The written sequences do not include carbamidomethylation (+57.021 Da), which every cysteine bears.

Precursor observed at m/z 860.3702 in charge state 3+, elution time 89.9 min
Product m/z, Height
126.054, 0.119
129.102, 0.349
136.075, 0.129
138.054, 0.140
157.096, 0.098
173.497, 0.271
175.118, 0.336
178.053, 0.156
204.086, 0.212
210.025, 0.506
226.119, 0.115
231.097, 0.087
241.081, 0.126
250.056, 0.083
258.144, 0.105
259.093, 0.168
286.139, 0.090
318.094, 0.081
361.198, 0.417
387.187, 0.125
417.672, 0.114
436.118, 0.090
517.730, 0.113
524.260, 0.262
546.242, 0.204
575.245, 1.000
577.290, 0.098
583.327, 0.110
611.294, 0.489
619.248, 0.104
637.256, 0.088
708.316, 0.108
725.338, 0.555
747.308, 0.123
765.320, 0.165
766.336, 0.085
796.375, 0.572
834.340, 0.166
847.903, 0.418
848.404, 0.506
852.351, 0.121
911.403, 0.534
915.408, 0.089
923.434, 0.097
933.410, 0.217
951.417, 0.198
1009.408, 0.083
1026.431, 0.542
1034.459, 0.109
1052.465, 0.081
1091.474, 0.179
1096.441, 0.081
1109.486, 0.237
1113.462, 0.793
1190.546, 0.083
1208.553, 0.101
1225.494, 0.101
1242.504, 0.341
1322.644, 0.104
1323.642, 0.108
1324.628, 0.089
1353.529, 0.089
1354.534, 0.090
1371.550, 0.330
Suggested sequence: YGSGSGQQSVTGVEESDDANSYWR [secure, 99%]
Calculated mass: 2578.0844 Da; Error: +1.7 ppm; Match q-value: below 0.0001; Source protein: Stromal cell-derived factor 2-like protein 1 (Sdf2l1, Q9ESP1); Position in protein: 60-83; Measured neutral mass: 2578.089 Da
Identified fragments:
y(1) 175.118
y(2) 361.198
y(3) 524.260
y(4) 611.294
y(5) 725.338
y(6) 796.375
y(7) 911.403
y(8) 1026.431
y(9) 1113.462
y(10) 1242.504
y(11) 1371.550
b(7) 637.256
b(8) 765.320
b(9) 852.351
b(10) 951.417
b(11) 1052.465
b(12) 1109.486
b(13) 1208.553
y(5)-NH3 708.316
y(8)-NH3 1009.408
y(9)-NH3 1096.441
y(11)-H2O 1353.529
y(11)-NH3 1354.534
b(7)-H2O 619.248
b(8)-H2O 747.308
b(9)-H2O 834.340
b(10)-H2O 933.410
b(11)-H2O 1034.459
b(12)-H2O 1091.474
b(13)-H2O 1190.546
GV-CO internal 129.102
GV internal 157.096
EE-CO internal 231.097
EE-H2O internal 241.081
VTG internal 258.144
EE internal 259.093
GVE internal 286.139
SDD internal 318.094
TGVE internal 387.187
imm Y 136.075

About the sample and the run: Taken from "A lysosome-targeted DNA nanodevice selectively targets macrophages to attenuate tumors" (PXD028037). Sample species: Mus musculus. The protease here was trypsin. MS/MS on Orbitrap Fusion Lumos, fragmentation by HCD.